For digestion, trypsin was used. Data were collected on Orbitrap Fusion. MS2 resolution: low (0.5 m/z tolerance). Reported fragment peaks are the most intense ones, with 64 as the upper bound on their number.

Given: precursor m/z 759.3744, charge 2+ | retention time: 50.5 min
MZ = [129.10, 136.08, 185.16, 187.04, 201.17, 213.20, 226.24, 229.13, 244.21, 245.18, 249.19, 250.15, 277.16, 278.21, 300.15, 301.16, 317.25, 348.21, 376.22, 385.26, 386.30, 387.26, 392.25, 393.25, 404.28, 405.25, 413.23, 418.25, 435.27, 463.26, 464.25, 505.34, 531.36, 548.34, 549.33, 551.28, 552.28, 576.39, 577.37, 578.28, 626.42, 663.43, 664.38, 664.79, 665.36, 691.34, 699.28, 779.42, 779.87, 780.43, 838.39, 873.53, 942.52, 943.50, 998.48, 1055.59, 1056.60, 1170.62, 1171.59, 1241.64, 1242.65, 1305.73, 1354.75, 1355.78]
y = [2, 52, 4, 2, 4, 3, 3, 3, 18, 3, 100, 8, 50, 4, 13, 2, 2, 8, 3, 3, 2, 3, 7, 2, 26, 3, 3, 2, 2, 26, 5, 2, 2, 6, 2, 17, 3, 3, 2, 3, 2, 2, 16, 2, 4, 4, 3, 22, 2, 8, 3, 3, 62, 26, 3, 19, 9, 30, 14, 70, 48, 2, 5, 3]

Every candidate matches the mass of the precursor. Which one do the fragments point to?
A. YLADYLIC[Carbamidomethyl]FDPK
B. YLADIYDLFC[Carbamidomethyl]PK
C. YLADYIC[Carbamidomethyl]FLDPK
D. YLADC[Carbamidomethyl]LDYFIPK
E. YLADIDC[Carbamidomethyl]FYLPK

B, peptide YLADIYDLFC[Carbamidomethyl]PK.

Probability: 0.99
Fragment ions: y1-H2O = 129.10; y2-H2O = 226.24; y2 = 244.21; a2 = 249.19; b2 = 277.16; b3 = 348.21; y3-NH3 = 387.26; y3 = 404.28; y3 13C = 405.25; a4 = 435.27; b4 = 463.26; b4 13C = 464.25; a5 = 548.34; y4 = 551.28; y4 13C = 552.28; b5 = 576.39; y5 = 664.38; y6 = 779.42; y7 = 942.52; y7 13C = 943.50; y8 = 1055.59; y8 13C = 1056.60; y9 = 1170.62; y9 13C = 1171.59; y10 = 1241.64; y10 13C = 1242.65; y11 = 1354.75; y11 13C = 1355.78